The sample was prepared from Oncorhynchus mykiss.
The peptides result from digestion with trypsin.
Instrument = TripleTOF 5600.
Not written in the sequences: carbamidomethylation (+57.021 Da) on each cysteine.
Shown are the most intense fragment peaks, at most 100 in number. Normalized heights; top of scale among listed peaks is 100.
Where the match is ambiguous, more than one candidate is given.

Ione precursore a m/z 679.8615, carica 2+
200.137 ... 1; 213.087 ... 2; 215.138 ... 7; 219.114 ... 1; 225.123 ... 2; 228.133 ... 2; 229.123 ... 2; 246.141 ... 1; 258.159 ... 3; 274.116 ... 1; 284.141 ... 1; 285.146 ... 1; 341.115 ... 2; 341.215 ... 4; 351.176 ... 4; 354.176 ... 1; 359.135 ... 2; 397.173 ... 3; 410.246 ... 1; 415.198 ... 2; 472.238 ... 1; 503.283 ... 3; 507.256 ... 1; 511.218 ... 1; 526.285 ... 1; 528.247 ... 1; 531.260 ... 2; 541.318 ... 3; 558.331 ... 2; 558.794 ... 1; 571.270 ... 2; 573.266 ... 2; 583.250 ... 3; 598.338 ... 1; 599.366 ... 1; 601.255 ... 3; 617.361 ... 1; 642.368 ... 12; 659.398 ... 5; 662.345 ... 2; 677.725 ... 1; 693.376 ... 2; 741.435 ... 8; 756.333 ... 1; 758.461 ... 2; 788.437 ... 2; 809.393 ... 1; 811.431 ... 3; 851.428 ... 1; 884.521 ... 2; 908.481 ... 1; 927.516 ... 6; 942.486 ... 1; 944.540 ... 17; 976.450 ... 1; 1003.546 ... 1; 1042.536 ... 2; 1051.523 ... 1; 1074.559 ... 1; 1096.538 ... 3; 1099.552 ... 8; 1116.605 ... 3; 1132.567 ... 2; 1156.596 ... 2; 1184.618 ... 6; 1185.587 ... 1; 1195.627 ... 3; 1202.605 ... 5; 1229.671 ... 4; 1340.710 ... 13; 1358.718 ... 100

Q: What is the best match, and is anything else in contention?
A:
1) ELGDWVTNLRR (0.99)

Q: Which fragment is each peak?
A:
| m/z | ion |
|---|---|
| 215.138 | a2+ |
| 225.123 | b2-H2O+ |
| 359.135 | int GDW |
| 397.173 | b4-H2O+ |
| 541.318 | y4-NH3+ |
| 558.794 | y9++ |
| 573.266 | a5+ |
| 583.250 | b5-H2O+ |
| 601.255 | b5+ |
| 642.368 | y5-NH3+ |
| 659.398 | y5+ |
| 741.435 | y6-NH3+ |
| 758.461 | y6+ |
| 927.516 | y7-NH3+ |
| 944.540 | y7+ |
| 1042.536 | y8-NH3+ |
| 1099.552 | y9-NH3+ |
| 1116.605 | y9+ |
| 1184.618 | b10+ |
| 1229.671 | y10+ |
| 1358.718 | precursor+ |

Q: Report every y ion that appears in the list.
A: y5, y6, y7, y9 and y10.

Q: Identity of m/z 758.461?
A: m/z: 758.461 | Ion: y6+ | Description: the last 6 residues (VTNLRR), charge 1+

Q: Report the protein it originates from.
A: Ferritin (GSONMT00072030001, A0A060WHZ7), residues 229 to 239; the same sequence is also encoded elsewhere (other genes: 4).

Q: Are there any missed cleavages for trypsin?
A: 1 skipped, after R10.